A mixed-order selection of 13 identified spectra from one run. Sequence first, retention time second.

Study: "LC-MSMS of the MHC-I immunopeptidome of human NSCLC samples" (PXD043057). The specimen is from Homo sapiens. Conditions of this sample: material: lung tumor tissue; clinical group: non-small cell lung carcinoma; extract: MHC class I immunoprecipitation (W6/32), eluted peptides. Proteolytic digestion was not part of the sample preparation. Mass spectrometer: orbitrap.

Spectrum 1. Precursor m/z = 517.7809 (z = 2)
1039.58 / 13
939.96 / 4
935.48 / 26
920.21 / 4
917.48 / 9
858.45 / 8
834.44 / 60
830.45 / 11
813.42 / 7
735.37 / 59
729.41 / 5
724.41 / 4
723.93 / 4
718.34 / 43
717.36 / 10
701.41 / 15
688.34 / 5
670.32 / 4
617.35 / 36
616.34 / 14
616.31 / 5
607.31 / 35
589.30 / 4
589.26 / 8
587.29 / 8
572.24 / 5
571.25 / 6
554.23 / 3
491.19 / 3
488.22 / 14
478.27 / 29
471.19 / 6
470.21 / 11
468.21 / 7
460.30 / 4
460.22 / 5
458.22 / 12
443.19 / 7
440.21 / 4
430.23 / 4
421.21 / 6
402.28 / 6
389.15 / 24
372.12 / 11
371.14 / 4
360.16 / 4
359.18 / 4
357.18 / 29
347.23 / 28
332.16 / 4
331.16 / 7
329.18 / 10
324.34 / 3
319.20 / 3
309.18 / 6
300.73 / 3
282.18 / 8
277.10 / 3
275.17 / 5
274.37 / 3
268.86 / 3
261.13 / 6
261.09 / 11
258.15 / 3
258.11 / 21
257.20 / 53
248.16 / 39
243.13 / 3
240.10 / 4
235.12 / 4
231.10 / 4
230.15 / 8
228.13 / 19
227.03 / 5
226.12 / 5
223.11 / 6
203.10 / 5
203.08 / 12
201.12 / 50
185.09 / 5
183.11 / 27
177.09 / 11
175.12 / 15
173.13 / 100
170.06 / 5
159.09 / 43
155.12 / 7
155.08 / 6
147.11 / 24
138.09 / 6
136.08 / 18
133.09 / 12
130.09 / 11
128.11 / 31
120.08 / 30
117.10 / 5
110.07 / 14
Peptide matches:
1. VTVQEMVTK: 0.99
Fragment ions:
- y1-NH3, 130.09
- y1, 147.11
- a2, 173.13
- b2-H2O, 183.11
- b2, 201.12
- internal-VQ, 228.13
- y2-H2O, 230.15
- internal-QE-H2O, 240.10
- y2, 248.16
- internal-QE, 258.11
- internal-EM, 261.09
- b3-H2O, 282.18
- internal-TVQ, 329.18
- internal-MVT, 332.16
- y3, 347.23
- internal-VQE, 357.18
- y6-H2O 2+, 359.18
- internal-EMV, 360.16
- internal-QEM-H2O, 371.14
- internal-QEM, 389.15
- internal-TVQE, 458.22
- y4, 478.27
- internal-VQEM, 488.22
- y5-H2O, 589.30
- y5, 607.31
- b6-H2O, 670.32
- b6, 688.34
- y6-H2O, 717.36
- y6-NH3, 718.34
- y6, 735.37
- y7, 834.44
- y8-H2O, 917.48
- y8, 935.48
Eluted at 38.5 min

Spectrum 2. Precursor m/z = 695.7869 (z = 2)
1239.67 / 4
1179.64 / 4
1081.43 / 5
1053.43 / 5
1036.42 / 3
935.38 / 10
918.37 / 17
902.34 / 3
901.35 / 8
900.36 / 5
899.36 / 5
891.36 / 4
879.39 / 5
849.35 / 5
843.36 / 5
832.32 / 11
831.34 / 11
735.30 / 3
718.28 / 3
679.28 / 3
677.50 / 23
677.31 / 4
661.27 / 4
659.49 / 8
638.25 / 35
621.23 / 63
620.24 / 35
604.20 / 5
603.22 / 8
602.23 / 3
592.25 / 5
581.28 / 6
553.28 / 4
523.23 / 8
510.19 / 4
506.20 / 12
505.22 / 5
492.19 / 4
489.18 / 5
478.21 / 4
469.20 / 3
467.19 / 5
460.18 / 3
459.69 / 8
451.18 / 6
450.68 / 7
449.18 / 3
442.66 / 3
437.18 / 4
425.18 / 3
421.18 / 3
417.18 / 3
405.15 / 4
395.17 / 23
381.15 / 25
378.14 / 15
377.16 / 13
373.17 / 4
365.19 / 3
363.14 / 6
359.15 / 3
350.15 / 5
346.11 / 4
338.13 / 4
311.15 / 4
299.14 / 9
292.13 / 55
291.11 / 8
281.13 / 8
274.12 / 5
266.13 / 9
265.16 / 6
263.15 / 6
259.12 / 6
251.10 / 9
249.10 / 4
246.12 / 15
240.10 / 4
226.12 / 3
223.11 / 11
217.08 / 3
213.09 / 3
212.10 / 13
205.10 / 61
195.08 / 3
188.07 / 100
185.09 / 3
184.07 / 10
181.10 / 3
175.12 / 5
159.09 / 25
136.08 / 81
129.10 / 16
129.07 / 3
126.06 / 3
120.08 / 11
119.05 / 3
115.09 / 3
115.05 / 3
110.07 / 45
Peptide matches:
1. QEHQDPNSYSW: 0.99
Fragment ions:
- imm. H, 110.07
- imm. Y, 136.08
- imm. W, 159.09
- internal-DP-CO, 185.09
- y1, 205.10
- internal-PN, 212.10
- internal-DP, 213.09
- internal-SY-CO, 223.11
- b2-H2O, 240.10
- internal-SY, 251.10
- internal-HQ, 266.13
- y2-H2O, 274.12
- internal-PNS-H2O, 281.13
- y2, 292.13
- internal-PNS, 299.14
- internal-SYS, 338.13
- b6-H2O 2+, 359.15
- b3-H2O, 377.16
- b3-NH3, 378.14
- internal-HQD, 381.15
- b3, 395.17
- b7 2+, 425.18
- y3-H2O, 437.18
- b8-H2O 2+, 459.69
- b8-NH3 2+, 460.18
- internal-HQDP, 478.21
- b4-H2O, 505.22
- b4-NH3, 506.20
- internal-EHQD, 510.19
- b4, 523.23
- b5-H2O, 620.24
- b5-NH3, 621.23
- b5, 638.25
- b6-NH3, 718.28
- b6, 735.30
- b7-H2O, 831.34
- b7-NH3, 832.32
- b7, 849.35
- b8-H2O, 918.37
- b9-H2O, 1081.43
Eluted at 40.6 min

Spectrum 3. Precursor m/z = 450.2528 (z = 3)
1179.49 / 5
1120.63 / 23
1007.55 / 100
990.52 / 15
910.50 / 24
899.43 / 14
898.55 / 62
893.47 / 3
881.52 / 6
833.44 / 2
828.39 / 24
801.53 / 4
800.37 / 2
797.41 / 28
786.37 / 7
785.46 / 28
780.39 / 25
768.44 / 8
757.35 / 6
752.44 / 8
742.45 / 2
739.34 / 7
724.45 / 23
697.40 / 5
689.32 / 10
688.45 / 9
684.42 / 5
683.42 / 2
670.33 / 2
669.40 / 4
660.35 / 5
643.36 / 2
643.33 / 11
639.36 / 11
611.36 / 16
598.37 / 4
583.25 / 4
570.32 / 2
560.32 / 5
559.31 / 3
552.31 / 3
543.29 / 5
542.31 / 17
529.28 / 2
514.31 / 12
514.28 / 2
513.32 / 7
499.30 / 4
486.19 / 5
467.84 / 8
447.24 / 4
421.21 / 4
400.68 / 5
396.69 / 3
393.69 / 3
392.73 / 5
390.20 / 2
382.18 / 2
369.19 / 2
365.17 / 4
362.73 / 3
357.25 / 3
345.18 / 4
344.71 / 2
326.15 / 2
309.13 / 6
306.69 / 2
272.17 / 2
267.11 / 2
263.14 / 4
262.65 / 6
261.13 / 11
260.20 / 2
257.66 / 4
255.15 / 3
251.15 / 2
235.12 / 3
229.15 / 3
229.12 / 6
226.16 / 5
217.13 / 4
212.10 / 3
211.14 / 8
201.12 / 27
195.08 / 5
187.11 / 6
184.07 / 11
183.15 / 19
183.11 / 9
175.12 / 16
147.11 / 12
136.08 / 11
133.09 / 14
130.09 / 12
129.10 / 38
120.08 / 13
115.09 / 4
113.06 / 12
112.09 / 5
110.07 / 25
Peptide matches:
1. EVLPLHNSRQR: 0.99
Fragment ions:
- imm. H, 110.07
- imm. R-NH3, 112.09
- y1, 175.12
- a2, 201.12
- b2, 229.12
- y6-H2O 2+, 390.20
- y7-NH3 2+, 447.24
- y4-NH3, 529.28
- y9-NH3 2+, 552.31
- y5-NH3, 643.33
- y5, 660.35
- y6-NH3, 780.39
- y6, 797.41
- y7-NH3, 893.47
- y7, 910.50
- y8-NH3, 990.52
- y8, 1007.55
- y9, 1120.63
Eluted at 26.0 min

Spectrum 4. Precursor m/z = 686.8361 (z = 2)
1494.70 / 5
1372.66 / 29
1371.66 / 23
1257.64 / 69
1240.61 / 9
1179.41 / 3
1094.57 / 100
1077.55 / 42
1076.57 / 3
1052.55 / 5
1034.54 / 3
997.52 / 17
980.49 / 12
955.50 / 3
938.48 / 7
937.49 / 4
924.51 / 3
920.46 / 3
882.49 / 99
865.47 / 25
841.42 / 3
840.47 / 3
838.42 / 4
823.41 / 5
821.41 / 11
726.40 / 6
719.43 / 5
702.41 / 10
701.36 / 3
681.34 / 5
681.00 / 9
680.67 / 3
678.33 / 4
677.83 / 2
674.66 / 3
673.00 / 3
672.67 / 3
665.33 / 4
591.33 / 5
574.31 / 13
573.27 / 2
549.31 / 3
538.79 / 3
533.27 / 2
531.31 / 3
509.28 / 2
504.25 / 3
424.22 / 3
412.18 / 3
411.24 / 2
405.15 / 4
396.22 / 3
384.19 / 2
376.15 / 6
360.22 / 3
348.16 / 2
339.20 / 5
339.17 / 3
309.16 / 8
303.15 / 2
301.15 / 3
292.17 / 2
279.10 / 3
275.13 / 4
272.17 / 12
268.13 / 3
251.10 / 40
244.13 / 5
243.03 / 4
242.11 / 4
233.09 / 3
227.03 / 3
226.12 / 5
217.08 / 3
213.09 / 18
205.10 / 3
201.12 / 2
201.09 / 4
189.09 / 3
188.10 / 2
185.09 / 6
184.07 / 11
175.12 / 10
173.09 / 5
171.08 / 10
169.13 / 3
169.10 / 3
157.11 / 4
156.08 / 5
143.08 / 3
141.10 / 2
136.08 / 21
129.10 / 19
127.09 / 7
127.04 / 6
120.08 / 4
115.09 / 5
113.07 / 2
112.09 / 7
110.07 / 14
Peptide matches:
1. DYPDYKYRPR: 0.99
Fragment ions:
- imm. R-NH3, 112.09
- imm. Y, 136.08
- y1-H2O, 157.11
- y1, 175.12
- internal-PD-CO, 185.09
- internal-PD, 213.09
- a2, 251.10
- y2, 272.17
- b2, 279.10
- internal-YK, 292.17
- a3, 348.16
- y5 2+, 360.22
- b3, 376.15
- y3-NH3, 411.24
- internal-PDYK, 504.25
- y8-H2O 2+, 538.79
- y4-NH3, 574.31
- y4, 591.33
- prec-H2O 2+, 677.83
- prec-NH3 2+, 678.33
- y5-NH3, 702.41
- y5, 719.43
- internal-PDYKYR, 823.41
- y6-NH3, 865.47
- y6, 882.49
- y7-NH3, 980.49
- y7, 997.52
- y8-H2O, 1076.57
- y8-NH3, 1077.55
- y8, 1094.57
- y9-NH3, 1240.61
- y9, 1257.64
- prec, 1372.66
Eluted at 26.5 min

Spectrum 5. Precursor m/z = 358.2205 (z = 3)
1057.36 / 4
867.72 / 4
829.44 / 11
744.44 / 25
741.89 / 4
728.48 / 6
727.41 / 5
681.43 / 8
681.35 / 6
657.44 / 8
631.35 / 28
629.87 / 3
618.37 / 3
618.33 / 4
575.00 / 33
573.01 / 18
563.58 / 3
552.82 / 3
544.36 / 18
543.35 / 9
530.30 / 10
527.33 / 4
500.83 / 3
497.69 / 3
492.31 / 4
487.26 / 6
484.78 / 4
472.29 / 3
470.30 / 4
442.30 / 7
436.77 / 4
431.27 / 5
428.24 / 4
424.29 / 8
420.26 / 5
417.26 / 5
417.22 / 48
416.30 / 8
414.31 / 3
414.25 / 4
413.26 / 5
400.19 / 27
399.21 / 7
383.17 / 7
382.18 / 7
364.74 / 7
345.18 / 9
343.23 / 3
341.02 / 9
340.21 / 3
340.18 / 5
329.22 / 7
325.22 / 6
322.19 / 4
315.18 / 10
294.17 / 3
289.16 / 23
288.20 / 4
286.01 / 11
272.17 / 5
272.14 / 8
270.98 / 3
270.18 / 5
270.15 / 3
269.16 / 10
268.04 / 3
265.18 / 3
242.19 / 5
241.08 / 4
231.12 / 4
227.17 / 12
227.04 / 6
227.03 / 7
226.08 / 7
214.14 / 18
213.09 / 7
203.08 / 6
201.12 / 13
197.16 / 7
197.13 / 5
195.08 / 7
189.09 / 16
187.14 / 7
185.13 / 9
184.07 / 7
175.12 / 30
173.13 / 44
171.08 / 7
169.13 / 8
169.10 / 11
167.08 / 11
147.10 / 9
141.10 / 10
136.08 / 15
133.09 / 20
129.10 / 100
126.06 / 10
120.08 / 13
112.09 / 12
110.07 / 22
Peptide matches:
1. TVKLTIQNR: 0.99
Fragment ions:
- imm. R-NH3, 112.09
- a2, 173.13
- y1, 175.12
- b2, 201.12
- y2-NH3, 272.14
- y2, 289.16
- internal-KLT-H2O, 325.22
- internal-KLT, 343.23
- y3-H2O, 399.21
- y3-NH3, 400.19
- a4, 414.31
- y3, 417.22
- b4-H2O, 424.29
- y7 2+, 436.77
- b4, 442.30
- y4, 530.30
- b5, 543.35
- y5, 631.35
- y6-NH3, 727.41
- y6, 744.44
Eluted at 30.5 min

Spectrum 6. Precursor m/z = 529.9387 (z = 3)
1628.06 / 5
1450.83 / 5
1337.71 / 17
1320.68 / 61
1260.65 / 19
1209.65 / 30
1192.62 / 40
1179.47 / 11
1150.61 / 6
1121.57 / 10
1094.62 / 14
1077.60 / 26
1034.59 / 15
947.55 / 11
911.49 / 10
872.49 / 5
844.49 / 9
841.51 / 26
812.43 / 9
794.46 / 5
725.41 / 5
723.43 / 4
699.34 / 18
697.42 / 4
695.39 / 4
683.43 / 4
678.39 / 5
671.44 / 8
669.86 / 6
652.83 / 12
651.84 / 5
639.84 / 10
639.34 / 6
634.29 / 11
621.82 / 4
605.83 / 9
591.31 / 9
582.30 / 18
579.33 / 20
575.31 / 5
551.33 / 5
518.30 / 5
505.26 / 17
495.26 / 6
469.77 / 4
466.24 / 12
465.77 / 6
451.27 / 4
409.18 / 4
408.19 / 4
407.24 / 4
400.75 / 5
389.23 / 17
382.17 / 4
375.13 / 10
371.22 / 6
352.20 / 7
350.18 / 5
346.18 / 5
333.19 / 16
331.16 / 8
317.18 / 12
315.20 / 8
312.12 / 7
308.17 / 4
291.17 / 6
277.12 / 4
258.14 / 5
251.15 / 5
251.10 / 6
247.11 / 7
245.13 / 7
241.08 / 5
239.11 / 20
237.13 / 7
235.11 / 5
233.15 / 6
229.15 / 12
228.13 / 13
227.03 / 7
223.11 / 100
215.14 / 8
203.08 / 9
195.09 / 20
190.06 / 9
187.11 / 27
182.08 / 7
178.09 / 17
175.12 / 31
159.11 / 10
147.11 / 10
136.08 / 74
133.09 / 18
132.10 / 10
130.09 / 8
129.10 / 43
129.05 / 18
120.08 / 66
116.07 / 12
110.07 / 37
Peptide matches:
1. SYQDFFEAIRRR: 0.99
Fragment ions:
- imm. F, 120.08
- imm. Y, 136.08
- y1, 175.12
- a2, 223.11
- b2, 251.10
- y6 2+, 400.75
- y7-NH3 2+, 465.77
- y5, 671.44
- y7, 947.55
- y8-NH3, 1077.60
- y8, 1094.62
- y9-NH3, 1192.62
- y9, 1209.65
- y10-NH3, 1320.68
- y10, 1337.71
Eluted at 60.8 min

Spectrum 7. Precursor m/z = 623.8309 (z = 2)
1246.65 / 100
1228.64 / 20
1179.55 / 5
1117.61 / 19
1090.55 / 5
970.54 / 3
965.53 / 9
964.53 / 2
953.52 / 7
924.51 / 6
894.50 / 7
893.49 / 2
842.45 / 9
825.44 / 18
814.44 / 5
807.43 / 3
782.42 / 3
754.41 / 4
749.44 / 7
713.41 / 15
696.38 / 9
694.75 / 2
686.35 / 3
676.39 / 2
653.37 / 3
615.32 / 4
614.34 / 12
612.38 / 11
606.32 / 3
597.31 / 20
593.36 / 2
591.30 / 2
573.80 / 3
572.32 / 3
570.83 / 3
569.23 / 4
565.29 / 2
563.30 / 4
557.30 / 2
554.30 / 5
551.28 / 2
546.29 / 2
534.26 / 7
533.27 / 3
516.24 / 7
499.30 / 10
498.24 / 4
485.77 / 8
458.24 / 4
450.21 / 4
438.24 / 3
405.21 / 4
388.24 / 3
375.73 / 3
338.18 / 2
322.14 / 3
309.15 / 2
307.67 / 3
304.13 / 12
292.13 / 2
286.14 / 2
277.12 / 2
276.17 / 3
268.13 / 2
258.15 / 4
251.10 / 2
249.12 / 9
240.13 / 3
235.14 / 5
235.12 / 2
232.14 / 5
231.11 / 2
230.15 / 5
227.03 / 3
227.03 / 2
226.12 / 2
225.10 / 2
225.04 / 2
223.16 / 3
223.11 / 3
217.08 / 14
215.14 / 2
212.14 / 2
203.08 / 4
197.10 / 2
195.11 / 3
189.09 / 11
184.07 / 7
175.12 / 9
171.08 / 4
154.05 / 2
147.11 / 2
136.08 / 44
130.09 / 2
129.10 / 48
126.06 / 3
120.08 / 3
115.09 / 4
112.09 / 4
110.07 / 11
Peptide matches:
1. EFKEVPERGR: 0.99
Fragment ions:
- imm. R-NH3, 112.09
- imm. F, 120.08
- y1, 175.12
- y2, 232.14
- a2, 249.12
- b2, 277.12
- y5 2+, 307.67
- y3, 388.24
- b3, 405.21
- y8 2+, 485.77
- b4-H2O, 516.24
- b4, 534.26
- y5-NH3, 597.31
- y5, 614.34
- prec-NH3 2+, 615.32
- y6-NH3, 696.38
- y6, 713.41
- y7, 842.45
- y8-NH3, 953.52
- y8, 970.54
- y9, 1117.61
- prec, 1246.65
Eluted at 18.8 min

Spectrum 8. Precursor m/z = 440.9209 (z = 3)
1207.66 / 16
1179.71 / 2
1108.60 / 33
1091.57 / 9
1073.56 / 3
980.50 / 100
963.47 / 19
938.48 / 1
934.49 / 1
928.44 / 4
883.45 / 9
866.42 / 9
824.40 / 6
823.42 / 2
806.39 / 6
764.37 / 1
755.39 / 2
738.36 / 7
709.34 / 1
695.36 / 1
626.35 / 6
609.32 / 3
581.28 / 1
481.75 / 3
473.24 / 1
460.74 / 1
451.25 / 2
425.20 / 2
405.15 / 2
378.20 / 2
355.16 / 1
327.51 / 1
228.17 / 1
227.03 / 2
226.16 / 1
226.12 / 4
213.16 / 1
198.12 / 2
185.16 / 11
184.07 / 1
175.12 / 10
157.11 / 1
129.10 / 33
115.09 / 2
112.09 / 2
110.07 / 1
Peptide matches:
1. IVKPQESAHRR: 0.99
Fragment ions:
- imm. H, 110.07
- imm. R-NH3, 112.09
- y1-H2O, 157.11
- y1, 175.12
- a2, 185.16
- internal-PQ-CO, 198.12
- b2, 213.16
- internal-PQ, 226.12
- internal-KP, 226.16
- internal-VK, 228.17
- y8 3+, 327.51
- internal-PQE, 355.16
- y6 2+, 378.20
- y3-NH3, 451.25
- y8-H2O 2+, 481.75
- y5-NH3, 609.32
- y5, 626.35
- y6-NH3, 738.36
- y6, 755.39
- y7-NH3, 866.42
- y7, 883.45
- y8-NH3, 963.47
- y8, 980.50
- y9-NH3, 1091.57
- y9, 1108.60
- y10, 1207.66
Eluted at 12.3 min

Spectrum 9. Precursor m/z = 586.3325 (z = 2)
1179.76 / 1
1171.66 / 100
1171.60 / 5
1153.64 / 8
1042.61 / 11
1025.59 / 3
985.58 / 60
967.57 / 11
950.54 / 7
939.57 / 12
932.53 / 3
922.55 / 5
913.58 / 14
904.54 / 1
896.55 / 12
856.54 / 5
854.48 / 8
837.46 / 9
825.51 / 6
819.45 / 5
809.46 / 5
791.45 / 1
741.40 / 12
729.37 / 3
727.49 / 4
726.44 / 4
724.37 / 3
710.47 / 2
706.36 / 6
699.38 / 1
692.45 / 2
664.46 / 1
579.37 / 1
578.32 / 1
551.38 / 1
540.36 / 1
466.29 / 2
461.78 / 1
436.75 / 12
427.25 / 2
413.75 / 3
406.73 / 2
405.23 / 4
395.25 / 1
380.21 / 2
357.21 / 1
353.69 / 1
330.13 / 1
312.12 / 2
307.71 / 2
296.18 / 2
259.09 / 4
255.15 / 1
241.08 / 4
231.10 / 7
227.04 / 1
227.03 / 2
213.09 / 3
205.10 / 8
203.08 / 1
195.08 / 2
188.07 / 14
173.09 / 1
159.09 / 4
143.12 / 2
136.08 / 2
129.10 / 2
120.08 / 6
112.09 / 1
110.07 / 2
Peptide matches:
1. EEAVRRLIW: 0.99
Fragment ions:
- imm. R-NH3, 112.09
- imm. W, 159.09
- y1, 205.10
- a2, 231.10
- b2-H2O, 241.08
- b2, 259.09
- b3-H2O, 312.12
- b3, 330.13
- b6-NH3, 724.37
- y5-NH3, 726.44
- b6, 741.40
- y6-NH3, 825.51
- b7-NH3, 837.46
- b7, 854.48
- y7-NH3, 896.55
- y7, 913.58
- a8, 939.57
- b8-NH3, 950.54
- b8, 967.57
- y8-NH3, 1025.59
- y8, 1042.61
- prec, 1171.66
Eluted at 56.8 min

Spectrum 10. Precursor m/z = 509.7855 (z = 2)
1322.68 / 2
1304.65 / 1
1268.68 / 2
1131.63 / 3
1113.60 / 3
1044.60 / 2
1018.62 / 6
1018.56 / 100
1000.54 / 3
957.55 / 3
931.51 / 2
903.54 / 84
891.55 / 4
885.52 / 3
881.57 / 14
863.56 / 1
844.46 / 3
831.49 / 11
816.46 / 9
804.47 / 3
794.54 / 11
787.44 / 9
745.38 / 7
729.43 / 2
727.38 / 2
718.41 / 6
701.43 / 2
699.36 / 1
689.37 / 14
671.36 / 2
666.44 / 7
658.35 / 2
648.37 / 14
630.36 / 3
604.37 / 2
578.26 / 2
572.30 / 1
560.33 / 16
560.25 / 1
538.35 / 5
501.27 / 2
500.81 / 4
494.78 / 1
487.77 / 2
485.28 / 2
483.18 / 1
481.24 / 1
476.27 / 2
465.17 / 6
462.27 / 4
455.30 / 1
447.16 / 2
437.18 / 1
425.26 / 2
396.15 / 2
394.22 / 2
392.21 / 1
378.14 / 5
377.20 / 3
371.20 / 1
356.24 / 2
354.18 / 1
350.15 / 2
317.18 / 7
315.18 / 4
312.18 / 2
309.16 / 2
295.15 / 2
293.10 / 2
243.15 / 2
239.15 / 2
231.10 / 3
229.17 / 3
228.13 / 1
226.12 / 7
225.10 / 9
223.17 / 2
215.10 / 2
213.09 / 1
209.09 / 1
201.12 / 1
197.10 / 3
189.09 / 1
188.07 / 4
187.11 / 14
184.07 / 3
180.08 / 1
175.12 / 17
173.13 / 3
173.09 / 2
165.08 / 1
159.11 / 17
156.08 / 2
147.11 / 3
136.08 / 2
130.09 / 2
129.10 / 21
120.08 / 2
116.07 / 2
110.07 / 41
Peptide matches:
1. DVRSVTSVR: 0.99
Fragment ions:
- y1, 175.12
- a2, 187.11
- b2, 215.10
- b3-NH3, 354.18
- b3, 371.20
- y7-NH3 2+, 394.22
- y4, 462.27
- prec-NH3 2+, 501.27
- y6-H2O, 630.36
- y6, 648.37
- b6, 658.35
- b7-H2O, 727.38
- b7, 745.38
- y7-NH3, 787.44
- y7, 804.47
- a8, 816.46
- b8, 844.46
- y8-H2O, 885.52
- y8, 903.54
- prec, 1018.56
Eluted at 23.5 min

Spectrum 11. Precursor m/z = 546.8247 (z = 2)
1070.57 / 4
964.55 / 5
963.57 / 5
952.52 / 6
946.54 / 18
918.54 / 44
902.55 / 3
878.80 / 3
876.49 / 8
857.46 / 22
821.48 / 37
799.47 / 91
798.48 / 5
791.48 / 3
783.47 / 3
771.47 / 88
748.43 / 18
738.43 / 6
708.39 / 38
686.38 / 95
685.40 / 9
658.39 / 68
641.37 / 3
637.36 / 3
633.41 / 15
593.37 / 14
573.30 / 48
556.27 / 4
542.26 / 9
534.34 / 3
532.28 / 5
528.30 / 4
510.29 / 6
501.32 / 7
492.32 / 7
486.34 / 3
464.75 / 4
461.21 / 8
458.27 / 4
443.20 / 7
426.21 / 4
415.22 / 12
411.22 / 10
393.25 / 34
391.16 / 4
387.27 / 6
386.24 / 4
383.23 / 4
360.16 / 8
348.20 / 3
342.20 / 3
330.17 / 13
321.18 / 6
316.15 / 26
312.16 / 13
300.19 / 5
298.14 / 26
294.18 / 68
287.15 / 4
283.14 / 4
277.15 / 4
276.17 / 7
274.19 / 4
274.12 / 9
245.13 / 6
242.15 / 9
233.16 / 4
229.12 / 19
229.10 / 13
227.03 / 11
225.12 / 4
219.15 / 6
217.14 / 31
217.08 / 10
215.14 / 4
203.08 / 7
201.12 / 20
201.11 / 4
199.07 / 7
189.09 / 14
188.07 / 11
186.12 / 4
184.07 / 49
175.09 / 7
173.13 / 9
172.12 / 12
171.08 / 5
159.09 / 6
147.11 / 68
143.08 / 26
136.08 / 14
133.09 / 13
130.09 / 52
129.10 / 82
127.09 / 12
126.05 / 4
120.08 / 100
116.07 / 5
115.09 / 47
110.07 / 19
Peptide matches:
1. STLRDLIFK: 0.99
Fragment ions:
- imm. F, 120.08
- y1-H2O, 129.10
- y1-NH3, 130.09
- y1, 147.11
- b2-H2O, 171.08
- b2, 189.09
- y2-H2O, 276.17
- y2-NH3, 277.15
- b5 2+, 287.15
- y2, 294.18
- internal-DLI, 342.20
- b4, 458.27
- b5-NH3, 556.27
- b5, 573.30
- a6, 658.39
- b6, 686.38
- a7, 771.47
- y6, 791.48
- b7, 799.47
- a8, 918.54
- b8, 946.54
Probable second peptide in the scan: AAMLDTVVFK, 2+, precursor 547.80. Ions: b2 143.08, b3 274.12, y3 393.25, y4 492.32, y5 593.37, y6 708.39, y7 821.48, y8 952.52
Eluted at 60.4 min

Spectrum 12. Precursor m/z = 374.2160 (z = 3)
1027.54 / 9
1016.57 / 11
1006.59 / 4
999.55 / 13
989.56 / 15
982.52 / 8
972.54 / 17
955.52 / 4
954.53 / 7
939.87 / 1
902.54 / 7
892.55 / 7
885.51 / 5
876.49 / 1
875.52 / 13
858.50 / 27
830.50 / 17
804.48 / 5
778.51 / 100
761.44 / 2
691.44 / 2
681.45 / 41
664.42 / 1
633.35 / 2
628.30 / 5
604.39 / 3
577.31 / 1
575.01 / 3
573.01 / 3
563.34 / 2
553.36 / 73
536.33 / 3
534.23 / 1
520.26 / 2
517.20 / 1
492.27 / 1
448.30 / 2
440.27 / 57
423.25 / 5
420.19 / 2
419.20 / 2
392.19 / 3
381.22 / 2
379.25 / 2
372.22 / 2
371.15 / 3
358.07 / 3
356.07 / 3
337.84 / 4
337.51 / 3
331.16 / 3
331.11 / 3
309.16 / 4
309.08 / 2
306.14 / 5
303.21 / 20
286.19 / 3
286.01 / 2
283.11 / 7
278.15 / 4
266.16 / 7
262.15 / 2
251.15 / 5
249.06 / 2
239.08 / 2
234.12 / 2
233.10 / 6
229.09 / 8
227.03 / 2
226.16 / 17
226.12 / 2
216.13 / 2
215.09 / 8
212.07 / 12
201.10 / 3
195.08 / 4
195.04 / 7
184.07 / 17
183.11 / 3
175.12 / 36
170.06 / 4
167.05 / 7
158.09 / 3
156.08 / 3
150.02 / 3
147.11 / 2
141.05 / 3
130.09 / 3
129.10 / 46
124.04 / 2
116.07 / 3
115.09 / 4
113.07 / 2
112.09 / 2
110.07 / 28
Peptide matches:
1. NNNPKIHKR: 0.99
Fragment ions:
- imm. H, 110.07
- imm. R-NH3, 112.09
- y1-NH3, 158.09
- y1, 175.12
- a2, 201.10
- b2-NH3, 212.07
- internal-PK, 226.16
- b2, 229.09
- internal-IH, 251.15
- internal-HK, 266.16
- y2-NH3, 286.19
- y2, 303.21
- internal-KIH, 379.25
- y3-NH3, 423.25
- y3, 440.27
- y4-NH3, 536.33
- y4, 553.36
- internal-PKIHK, 604.39
- y5-NH3, 664.42
- y5, 681.45
- y6, 778.51
- y7-NH3, 875.52
- y7, 892.55
- y8-NH3, 989.56
- y8, 1006.59
Eluted at 11.8 min

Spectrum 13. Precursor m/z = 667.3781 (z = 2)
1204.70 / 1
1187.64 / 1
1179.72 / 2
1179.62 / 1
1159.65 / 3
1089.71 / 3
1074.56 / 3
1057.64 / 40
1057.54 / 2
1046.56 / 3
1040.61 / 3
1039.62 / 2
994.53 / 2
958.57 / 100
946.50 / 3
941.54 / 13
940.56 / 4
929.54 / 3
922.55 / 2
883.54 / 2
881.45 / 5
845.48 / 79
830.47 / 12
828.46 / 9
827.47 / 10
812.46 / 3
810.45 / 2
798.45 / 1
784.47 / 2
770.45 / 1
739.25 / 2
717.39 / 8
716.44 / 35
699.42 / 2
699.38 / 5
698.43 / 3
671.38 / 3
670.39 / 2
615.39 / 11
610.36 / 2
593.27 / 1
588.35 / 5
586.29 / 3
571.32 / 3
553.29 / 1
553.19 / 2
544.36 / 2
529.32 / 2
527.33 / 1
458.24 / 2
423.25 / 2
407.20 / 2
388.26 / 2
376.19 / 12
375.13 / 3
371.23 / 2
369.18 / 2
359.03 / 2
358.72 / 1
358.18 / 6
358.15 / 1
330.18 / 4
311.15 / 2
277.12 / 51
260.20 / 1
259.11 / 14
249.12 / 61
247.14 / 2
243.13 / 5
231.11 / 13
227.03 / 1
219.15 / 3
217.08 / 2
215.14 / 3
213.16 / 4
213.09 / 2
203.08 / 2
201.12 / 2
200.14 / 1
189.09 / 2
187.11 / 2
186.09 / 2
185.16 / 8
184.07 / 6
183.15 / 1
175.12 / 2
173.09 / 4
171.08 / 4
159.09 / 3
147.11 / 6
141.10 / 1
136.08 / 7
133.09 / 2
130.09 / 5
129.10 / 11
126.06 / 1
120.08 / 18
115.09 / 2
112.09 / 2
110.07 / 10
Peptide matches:
1. EFVIETARQLK: 0.99
Fragment ions:
- imm. R-NH3, 112.09
- imm. F, 120.08
- y1-H2O, 129.10
- y1-NH3, 130.09
- y1, 147.11
- internal-TA, 173.09
- internal-VI-CO, 185.16
- internal-VI, 213.16
- internal-IE-CO, 215.14
- internal-FV-CO, 219.15
- internal-IE, 243.13
- internal-FV, 247.14
- a2, 249.12
- b2-H2O, 259.11
- y2, 260.20
- b2, 277.12
- b3-H2O, 358.18
- y6 2+, 358.72
- y3-NH3, 371.23
- b3, 376.19
- y3, 388.26
- y7 2+, 423.25
- internal-ETAR, 458.24
- y4-NH3, 527.33
- y9 2+, 529.32
- y4, 544.36
- y5, 615.39
- y6-H2O, 698.43
- y6-NH3, 699.42
- y6, 716.44
- y7-H2O, 827.47
- y7-NH3, 828.46
- y7, 845.48
- y8-H2O, 940.56
- y8-NH3, 941.54
- b8, 946.50
- y8, 958.57
- y9-H2O, 1039.62
- y9-NH3, 1040.61
- a9, 1046.56
- y9, 1057.64
- b9, 1074.56
- a10, 1159.65
- b10, 1187.64
- y10, 1204.70
Eluted at 46.2 min